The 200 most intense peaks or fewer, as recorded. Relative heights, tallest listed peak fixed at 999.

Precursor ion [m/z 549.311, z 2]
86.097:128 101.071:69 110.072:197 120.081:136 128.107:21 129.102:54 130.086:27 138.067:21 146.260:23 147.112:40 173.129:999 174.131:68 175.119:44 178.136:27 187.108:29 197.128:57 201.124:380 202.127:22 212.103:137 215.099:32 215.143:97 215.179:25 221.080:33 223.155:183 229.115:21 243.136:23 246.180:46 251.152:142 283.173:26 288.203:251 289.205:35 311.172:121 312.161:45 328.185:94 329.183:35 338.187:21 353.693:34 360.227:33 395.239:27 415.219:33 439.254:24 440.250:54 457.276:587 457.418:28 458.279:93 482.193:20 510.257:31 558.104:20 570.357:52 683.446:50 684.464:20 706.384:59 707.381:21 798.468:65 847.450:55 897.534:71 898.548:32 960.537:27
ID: HLSLIMDIR (probable)
PTMs: none | Formula: C48H84N14O13S | Calculated monoisotopic mass: 1096.6063 Da | Backbone bonds with an ion: 5 of 8 | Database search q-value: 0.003 | Protein: Capsular polysaccharide biosynthesis protein Cps4E (cps4E, A0A0H2UNI5)
Peak assignments: imm L/I at 86.10, imm H at 110.07, y1 at 175.12, a2 at 223.16, b2 at 251.15, y2 at 288.20, y2 isotope at 289.21, b3 at 338.19, y8 at 960.54
Likely also present: TVVDLLPNVK/2 at m/z 549.33, with y1 at 147.11, b2 at 201.12, y2 at 246.18, y3 at 360.23, b4 at 415.22, y4 at 457.28, y6 at 683.45, y7 at 798.47

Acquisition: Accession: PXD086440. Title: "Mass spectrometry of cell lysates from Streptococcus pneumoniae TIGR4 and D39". Organisms in this study: Streptococcus pneumoniae TIGR4 and Streptococcus pneumoniae D39. Proteins were subjected to digestion with trypsin. Recorded with HCD fragmentation (instrument: Q Exactive HF).